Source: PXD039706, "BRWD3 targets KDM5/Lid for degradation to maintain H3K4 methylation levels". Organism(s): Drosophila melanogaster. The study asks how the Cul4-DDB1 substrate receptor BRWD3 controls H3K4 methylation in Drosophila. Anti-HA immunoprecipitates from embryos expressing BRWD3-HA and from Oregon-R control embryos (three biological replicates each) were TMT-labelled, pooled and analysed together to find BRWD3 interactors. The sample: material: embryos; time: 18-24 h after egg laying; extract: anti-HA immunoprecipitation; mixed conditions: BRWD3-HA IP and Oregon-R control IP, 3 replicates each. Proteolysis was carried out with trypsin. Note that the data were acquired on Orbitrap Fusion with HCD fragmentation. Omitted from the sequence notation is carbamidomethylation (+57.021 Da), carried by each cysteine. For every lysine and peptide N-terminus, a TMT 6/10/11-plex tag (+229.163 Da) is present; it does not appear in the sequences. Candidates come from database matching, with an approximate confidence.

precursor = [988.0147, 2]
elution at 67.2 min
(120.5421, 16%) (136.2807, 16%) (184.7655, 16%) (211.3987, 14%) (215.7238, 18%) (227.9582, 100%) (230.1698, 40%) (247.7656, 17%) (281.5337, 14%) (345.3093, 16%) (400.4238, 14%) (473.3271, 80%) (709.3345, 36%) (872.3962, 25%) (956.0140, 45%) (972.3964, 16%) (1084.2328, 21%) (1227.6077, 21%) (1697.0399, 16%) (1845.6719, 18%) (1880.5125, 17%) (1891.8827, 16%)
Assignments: y2 at 473.3271 | b4 at 709.3345 | b5 at 872.3962 | b8 at 1227.6077 | prec-CH4SO++ at 956.0140 | intact tag at 230.1698
Peptide: SYNDYLELM[+15.9949]GAPK - strong
Modifications: oxidation on M9 | Chemical formula: C83[13C]8H141N17[15N]2O27S | Monoisotopic mass: 1974.0174 Da | Precursor mass error: -1.3 ppm | Backbone bonds with an ion: 4 of 12 | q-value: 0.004 | Protein's organism: Drosophila melanogaster | Stretches of unproven order: S1-D4, L6-L8, M9-A11, P12-K13